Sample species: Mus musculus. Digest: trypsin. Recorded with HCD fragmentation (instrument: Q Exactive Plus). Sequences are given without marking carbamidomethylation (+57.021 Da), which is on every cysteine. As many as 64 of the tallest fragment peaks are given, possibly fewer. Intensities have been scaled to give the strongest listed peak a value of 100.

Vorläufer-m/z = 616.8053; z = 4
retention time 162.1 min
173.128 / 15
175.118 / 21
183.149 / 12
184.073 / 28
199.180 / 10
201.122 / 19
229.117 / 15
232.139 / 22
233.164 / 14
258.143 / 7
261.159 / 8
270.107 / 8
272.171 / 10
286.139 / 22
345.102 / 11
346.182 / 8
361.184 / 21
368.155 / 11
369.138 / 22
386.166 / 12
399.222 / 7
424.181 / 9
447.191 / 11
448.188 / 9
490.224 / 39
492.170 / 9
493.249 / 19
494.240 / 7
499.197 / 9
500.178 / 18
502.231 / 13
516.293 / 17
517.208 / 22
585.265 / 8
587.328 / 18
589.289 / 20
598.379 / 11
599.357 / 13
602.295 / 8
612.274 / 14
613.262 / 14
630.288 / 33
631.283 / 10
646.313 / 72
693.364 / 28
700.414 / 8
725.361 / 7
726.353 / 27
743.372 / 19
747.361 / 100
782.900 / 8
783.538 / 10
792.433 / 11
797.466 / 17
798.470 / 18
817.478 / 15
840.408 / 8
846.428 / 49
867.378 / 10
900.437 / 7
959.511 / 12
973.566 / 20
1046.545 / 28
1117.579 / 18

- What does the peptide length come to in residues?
  It contains 23 residues.

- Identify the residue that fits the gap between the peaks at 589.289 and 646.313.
  Spacing 57.024 -> glycine (G), residue mass 57.021.

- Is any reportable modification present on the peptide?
  No, none.

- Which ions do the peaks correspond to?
    173.128 internal SI-CO
  175.118 y1
  201.122 internal SI
  229.117 internal LD
  232.139 y2
  258.143 internal VTG
  286.139 internal GVE
  345.102 internal DDN
  361.184 y3
  368.155 b4-H2O
  369.138 b4-NH3
  386.166 b4
  490.224 y4
  492.170 internal DDNF
  499.197 b5-H2O
  500.178 b5-NH3
  517.208 b5
  589.289 y5
  602.295 a6
  612.274 b6-H2O
  613.262 b6-NH3
  630.288 b6
  646.313 y6
  725.361 b7-H2O
  743.372 b7
  747.361 y7
  846.428 y8
  959.511 y9
  1046.545 y10
  1117.579 y11

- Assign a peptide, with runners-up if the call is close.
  {"QAADMILLDDNFASIVTGVEEGR": "99%"}

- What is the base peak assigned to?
  The m/z 747.361 peak is y7, meaning the last 7 residues (TGVEEGR), charge 1+.

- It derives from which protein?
  Sodium/potassium-transporting ATPase subunit alpha-1 (Atp1a1, Q8VDN2), residues 744 to 766; the same sequence is also encoded elsewhere (other genes: 3).